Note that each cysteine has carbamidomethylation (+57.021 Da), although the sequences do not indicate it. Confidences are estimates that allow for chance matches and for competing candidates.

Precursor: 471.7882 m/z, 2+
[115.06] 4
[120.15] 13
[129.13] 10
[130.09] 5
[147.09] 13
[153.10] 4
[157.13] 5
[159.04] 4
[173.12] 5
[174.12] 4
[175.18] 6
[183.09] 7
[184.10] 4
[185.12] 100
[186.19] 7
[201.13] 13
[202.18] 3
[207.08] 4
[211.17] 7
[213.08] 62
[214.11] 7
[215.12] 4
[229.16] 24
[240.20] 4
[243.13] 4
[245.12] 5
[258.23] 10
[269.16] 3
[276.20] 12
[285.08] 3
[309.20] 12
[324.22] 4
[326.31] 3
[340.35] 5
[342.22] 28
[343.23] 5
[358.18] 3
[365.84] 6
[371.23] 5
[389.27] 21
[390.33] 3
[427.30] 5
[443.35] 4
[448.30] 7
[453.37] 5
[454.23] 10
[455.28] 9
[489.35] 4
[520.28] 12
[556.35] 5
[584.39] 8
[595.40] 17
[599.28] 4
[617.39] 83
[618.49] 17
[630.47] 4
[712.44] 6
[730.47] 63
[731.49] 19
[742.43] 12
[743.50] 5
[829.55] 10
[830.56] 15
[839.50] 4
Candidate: LVLPMLEK [99%]
Mods: none | Calculated monoisotopic mass: 941.5620 Da | Mass error: -0.1 ppm | Intensity explained: 60% | Cleavages seen: 7 of 7
Assigned peaks: y1 (147.09) | y2 (276.20) | y3 (389.27) | y4 (520.28) | y5 (617.39) | y6 (730.47) | y7 (829.55) | b2 (213.08) | b3 (326.31) | y1-18 (129.13) | y2-18 (258.23) | y3-18 (371.23) | y5-18 (599.28) | y6-18 (712.44) | a2 (185.12) | y5(2+) or b3-17 (309.20) | y3+i (390.33) | y5+i (618.49) | y6+i (731.49)

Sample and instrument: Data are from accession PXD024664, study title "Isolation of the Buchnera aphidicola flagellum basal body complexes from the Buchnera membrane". Sampled organism(s): Buchnera aphidicola str. APS (Acyrthosiphon pisum). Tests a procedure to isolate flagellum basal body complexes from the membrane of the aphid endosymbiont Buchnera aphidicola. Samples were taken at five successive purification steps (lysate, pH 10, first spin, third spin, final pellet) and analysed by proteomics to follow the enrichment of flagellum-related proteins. Proteolysis was carried out with trypsin. The instrument was Orbitrap Fusion. MS2 resolution: low (0.5 m/z tolerance).